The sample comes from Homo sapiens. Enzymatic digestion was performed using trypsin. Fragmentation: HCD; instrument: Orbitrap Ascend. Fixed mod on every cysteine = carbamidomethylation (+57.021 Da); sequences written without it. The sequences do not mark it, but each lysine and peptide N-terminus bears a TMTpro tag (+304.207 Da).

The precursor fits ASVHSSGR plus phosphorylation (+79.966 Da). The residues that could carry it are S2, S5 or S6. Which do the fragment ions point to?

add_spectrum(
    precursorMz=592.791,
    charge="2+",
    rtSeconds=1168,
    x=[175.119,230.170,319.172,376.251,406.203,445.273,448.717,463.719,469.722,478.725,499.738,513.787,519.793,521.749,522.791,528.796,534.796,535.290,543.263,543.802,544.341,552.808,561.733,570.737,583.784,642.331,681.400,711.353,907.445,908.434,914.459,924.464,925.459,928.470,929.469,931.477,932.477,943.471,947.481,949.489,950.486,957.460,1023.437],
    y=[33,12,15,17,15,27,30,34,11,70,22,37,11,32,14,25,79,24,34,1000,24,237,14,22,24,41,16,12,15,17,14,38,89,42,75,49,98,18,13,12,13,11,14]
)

Judged by y4 at 406.203 and y5 at 543.263, the fit is to S2 and not to S5. Modification at S2 explains y3 at 319.172, y4 at 406.203 and y5 at 543.263; modification at S6 does not. The residue carrying it is S2: AS(ph)VHSSGR.

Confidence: 99%
Assignments:
| m/z | ion |
|---|---|
| 175.119 | y1 |
| 319.172 | y3 |
| 406.203 | y4 |
| 543.263 | y5 |
| 376.251 | b1 |
| 711.353 | y7-H3PO4 |
| 445.273 | b2-H3PO4 |
| 544.341 | b3-H3PO4 |
| 681.400 | b4-H3PO4 |
| 543.802 | precursor-H3PO4 2+ |
| 583.784 | precursor-H2O 2+ |